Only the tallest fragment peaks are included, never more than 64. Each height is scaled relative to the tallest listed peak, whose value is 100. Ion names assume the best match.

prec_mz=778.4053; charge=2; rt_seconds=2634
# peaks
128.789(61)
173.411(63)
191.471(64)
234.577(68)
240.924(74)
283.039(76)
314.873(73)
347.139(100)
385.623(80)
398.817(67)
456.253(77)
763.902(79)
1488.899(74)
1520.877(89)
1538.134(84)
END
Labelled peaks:
456.253,y4
347.139,b3 +SC[Carbamidomethyl]V
Rank 1: SC[Carbamidomethyl]VLNLEQRPSPR, probability 0.60; alternatively another sequence or form, probability 0.40
Observed mass: 1554.796 Da

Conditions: The sample was sourced from Sparus aurata. Sample conditions: material: liver; trial: net handling; time: 45 days. The proteins underwent trypsin digestion. The instrument used was Q Exactive.